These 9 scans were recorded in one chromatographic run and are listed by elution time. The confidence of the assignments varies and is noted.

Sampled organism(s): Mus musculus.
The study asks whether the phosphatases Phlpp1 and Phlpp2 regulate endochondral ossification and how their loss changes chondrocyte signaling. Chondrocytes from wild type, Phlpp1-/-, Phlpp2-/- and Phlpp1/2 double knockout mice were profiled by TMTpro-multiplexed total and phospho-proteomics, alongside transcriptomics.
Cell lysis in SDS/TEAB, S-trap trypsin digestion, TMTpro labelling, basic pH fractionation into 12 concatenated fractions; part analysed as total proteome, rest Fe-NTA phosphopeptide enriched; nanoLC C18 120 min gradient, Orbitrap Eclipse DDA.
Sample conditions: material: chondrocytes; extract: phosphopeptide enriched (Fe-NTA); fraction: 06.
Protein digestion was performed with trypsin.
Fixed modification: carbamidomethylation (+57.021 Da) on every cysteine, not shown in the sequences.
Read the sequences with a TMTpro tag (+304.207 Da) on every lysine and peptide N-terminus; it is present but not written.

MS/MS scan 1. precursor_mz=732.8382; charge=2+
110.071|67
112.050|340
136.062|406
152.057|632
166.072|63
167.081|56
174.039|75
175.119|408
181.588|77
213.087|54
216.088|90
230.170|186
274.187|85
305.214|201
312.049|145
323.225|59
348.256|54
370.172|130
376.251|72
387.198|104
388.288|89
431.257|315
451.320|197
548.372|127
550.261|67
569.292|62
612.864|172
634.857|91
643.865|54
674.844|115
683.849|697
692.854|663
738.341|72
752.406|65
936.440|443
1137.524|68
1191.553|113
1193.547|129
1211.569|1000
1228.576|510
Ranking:
* GS(+79.97)PTSTYPDR (confidence 0.99)
Protein: Protein FAM83H (Fam83h, Q148V8)
Peak annotations: {"prec-H3PO4(2+)": 683.849, "y8": 936.440, "y1": 175.119, "b2-H3PO4": 431.257, "whole tag": 305.214, "y3-NH3": 370.172, "y3": 387.198, "y6": 738.341, "y4": 550.261}

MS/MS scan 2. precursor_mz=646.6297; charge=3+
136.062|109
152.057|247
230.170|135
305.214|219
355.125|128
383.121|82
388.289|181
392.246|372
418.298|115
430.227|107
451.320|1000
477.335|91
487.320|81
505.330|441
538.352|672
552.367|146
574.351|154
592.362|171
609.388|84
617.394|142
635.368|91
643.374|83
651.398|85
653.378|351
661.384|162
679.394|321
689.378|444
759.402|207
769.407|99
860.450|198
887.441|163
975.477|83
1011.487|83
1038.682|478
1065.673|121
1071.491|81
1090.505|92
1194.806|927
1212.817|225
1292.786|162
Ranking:
* LSSSSS(+79.97)NDS(+79.97)GTK (confidence 0.40)
* LSSSS(+79.97)SNDS(+79.97)GTK (confidence 0.30)
* LSSSS(+79.97)S(+79.97)NDSGTK (confidence 0.20)
These differ only in where the modification sits.
Protein: AHNAK nucleoprotein (Ahnak, E9Q616)
Peak annotations for the first candidate: {"y1": 451.320, "b2": 505.330, "b4": 679.394, "whole tag": 305.214, "b3": 592.362, "b4-H2O": 661.384, "b3-H2O": 574.351, "y2": 552.367, "b1": 418.298, "a2": 477.335, "a4": 651.398, "y3": 609.388, "b2-H2O": 487.320}

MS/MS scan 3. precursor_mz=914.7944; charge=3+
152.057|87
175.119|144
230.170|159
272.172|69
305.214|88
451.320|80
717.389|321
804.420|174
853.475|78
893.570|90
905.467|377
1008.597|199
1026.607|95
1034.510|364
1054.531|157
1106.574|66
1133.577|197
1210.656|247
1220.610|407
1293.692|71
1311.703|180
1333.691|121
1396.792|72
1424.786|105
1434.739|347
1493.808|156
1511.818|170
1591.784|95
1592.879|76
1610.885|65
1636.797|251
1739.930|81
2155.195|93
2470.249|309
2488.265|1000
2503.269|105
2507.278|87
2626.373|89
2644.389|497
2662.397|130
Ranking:
* S(+79.97)KSDSDTLSVETSPSSVATR (confidence 0.70)
* SKS(+79.97)DSDTLSVETSPSSVATR (confidence 0.25)
* SKSDS(+79.97)DTLSVETSPSSVATR (confidence 0.05)
These differ only in where the modification sits.
Protein: DNA (cytosine-5)-methyltransferase 1 (Dnmt1, P13864)
Peak annotations for the first candidate: {"y12": 1220.610, "y9": 905.467, "y10": 1034.510, "y14": 1434.739, "y7": 717.389, "y16": 1636.797, "b6-H3PO4": 1210.656, "b4-H3PO4": 1008.597, "y11": 1133.577, "b7-H3PO4": 1311.703, "y8": 804.420, "b9-H3PO4": 1511.818, "y1": 175.119, "y13": 1333.691, "b8-H3PO4": 1424.786, "b9-H2O": 1591.784, "b3-H3PO4": 893.570, "whole tag": 305.214, "b11-H3PO4": 1739.930, "b4": 1106.574, "b10-H3PO4": 1610.885}

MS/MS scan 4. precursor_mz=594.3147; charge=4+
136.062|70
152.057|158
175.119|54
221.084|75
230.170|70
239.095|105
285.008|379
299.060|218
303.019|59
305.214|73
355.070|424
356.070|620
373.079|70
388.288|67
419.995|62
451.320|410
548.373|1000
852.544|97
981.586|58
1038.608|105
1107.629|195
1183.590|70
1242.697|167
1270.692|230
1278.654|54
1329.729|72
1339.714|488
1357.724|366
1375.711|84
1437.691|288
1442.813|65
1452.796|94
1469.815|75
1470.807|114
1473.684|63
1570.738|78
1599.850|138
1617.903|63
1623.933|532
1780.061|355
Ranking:
* KDEGS(+79.97)YSLEEPK (confidence 0.90)
* KDEGSYS(+79.97)LEEPK (confidence 0.10)
These differ only in where the modification sits.
Protein: Syndecan-1 (Sdc1, P18828)
Peak annotations for the first candidate: {"y2": 548.373, "y1": 451.320, "b7-H3PO4": 1357.724, "b7-H2O": 1437.691, "b6-H3PO4": 1270.692, "b5-H3PO4": 1107.629, "b9-H3PO4": 1599.850, "b8-H3PO4": 1470.807, "b4": 1038.608, "b2": 852.544, "whole tag": 305.214, "b3": 981.586}

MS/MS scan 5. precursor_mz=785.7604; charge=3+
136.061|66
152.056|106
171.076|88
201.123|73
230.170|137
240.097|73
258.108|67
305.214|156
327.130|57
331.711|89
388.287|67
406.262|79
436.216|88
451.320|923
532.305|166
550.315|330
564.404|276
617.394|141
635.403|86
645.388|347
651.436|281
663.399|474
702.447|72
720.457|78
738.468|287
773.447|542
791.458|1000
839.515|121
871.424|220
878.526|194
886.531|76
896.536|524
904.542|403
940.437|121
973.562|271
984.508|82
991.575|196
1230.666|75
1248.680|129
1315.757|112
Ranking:
* TGSLQLSSTS(+79.97)IGTSSLK (confidence 0.35)
* TGSLQLSST(+79.97)SIGTSSLK (confidence 0.30)
* TGSLQLSS(+79.97)TSIGTSSLK (confidence 0.30)
These differ only in where the modification sits.
Protein: Cordon-bleu protein-like 1 (Cobll1, Q3UMF0)
Peak annotations for the first candidate: {"b5": 791.458, "y1": 451.320, "b5-H2O": 773.447, "y6": 896.536, "b4": 663.399, "b6": 904.542, "b4-H2O": 645.388, "b3": 550.315, "y4": 738.468, "y3": 651.436, "y2": 564.404, "b7-H2O": 973.562, "b7": 991.575, "y6-H2O": 878.526, "b3-H2O": 532.305, "whole tag": 305.214, "b10-H3PO4": 1248.680, "y5": 839.515, "a4": 635.403, "b1": 406.262, "y4-H2O": 720.457, "b6-H2O": 886.531, "internal-SL": 201.123}

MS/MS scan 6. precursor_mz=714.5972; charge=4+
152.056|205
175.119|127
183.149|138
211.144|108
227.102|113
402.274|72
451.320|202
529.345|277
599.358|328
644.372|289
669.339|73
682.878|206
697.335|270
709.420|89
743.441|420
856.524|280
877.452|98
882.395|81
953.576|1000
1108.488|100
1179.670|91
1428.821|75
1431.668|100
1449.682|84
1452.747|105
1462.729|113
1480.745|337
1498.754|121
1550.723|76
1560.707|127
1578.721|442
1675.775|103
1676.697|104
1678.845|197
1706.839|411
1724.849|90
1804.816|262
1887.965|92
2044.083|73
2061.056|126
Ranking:
* S(+79.97)RS(+79.97)PPDRDATEPEPLVDQLIR (confidence 0.95)
Protein: F-box/WD repeat-containing protein 8 (Fbxw8, Q8BIA4)
Peak annotations: {"y8": 953.576, "b11-H3PO4": 1578.721, "y6": 743.441, "y5": 644.372, "y7": 856.524, "y4": 529.345, "b3-H3PO4": 697.335, "b13-H3PO4": 1804.816, "internal-PL-CO": 183.149, "y1": 175.119, "y18": 2061.056, "internal-EP": 227.102, "internal-PL": 211.144, "b11": 1676.697, "b12-H3PO4": 1675.775, "y10": 1179.670, "b10-H3PO4": 1449.682}

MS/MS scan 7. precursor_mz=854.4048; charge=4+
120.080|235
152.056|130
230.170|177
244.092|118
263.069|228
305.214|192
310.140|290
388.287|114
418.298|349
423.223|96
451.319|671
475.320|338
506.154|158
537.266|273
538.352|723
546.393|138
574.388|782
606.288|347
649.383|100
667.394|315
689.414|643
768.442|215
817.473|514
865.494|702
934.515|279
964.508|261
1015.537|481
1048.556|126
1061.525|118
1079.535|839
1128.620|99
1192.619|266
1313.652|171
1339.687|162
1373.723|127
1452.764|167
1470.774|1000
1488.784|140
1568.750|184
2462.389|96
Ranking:
* LGVDQM(+15.99)DLFGDM(+15.99)STPPDLNS(+79.97)PTESK (confidence 0.99)
Protein: Disabled homolog 2 (Dab2, P98078)
Peak annotations: {"y11-H3PO4": 1470.774, "b7": 1079.535, "b3": 574.388, "y2": 538.352, "y5": 865.494, "y1": 451.319, "b4": 689.414, "b5": 817.473, "b7-CH4SO": 1015.537, "b1": 418.298, "b2": 475.320, "y3": 667.394, "internal-PPD": 310.140, "y6-H3PO4": 934.515, "internal-PPDLN": 537.266, "b8": 1192.619, "b6": 964.508, "Imm-F": 120.080, "internal-M(+15.99)D": 263.069, "y4": 768.442, "whole tag": 305.214, "y11": 1568.750, "b9": 1339.687, "internal-DQM(+15.99)D": 506.154, "a3": 546.393, "y10-H3PO4": 1373.723, "y7-H3PO4": 1048.556, "internal-DQ": 244.092, "b7-H2O": 1061.525, "y3-H2O": 649.383, "b8-CH4SO": 1128.620, "internal-PPDL": 423.223}

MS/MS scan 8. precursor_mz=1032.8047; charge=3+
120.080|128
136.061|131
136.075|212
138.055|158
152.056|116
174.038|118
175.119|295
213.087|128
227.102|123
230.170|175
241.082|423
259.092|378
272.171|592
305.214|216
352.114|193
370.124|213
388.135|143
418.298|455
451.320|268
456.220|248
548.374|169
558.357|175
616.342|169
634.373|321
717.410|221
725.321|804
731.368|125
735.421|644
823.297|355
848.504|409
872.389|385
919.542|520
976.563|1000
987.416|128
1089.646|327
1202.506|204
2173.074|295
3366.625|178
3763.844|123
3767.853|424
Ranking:
* ISETLAGIYDDNSLSQDFPGDDS(+79.97)PR (confidence 0.99)
Protein: Splicing factor, arginine/serine-rich 19 (Scaf1, Q5U4C3)
Peak annotations: {"b7": 976.563, "y7-H3PO4": 725.321, "b4": 735.421, "y2": 272.171, "b6": 919.542, "b1": 418.298, "b5": 848.504, "y8-H3PO4": 872.389, "y7": 823.297, "b8": 1089.646, "b3": 634.373, "y1": 175.119, "y4-H3PO4": 456.220, "b4-H2O": 717.410, "whole tag": 305.214, "Imm-Y": 136.075, "y11-H3PO4": 1202.506, "y9-H3PO4": 987.416, "Imm-F": 120.080}

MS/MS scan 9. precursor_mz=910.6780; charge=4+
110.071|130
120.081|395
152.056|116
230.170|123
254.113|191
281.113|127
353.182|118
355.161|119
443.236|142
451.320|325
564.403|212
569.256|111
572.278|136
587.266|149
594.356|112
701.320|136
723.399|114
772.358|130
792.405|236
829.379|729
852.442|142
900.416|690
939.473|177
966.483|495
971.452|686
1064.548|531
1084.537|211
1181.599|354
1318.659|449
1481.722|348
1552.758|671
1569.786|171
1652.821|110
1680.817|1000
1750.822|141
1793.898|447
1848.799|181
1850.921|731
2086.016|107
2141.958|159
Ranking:
* DSLGDFIEHYAQLGPSS(+79.97)PEQLAAGAEEGGGPR (confidence 0.75)
* DSLGDFIEHYAQLGPS(+79.97)SPEQLAAGAEEGGGPR (confidence 0.20)
These differ only in where the modification sits.
Protein: Transcriptional regulator protein Pur-beta (Purb, O35295)
Peak annotations for the first candidate: {"b12": 1680.817, "b14": 1850.921, "y9": 829.379, "y10": 900.416, "y11": 971.452, "b11": 1552.758, "b9": 1318.659, "b13": 1793.898, "Imm-F": 120.081, "b8": 1181.599, "b10": 1481.722, "b5": 792.405, "y12": 1084.537, "b6": 939.473, "y22-NH3": 2141.958, "y5": 443.236, "y7": 701.320, "y6": 572.278, "y8": 772.358, "Imm-H": 110.071, "internal-PEQ": 355.161, "a12": 1652.821}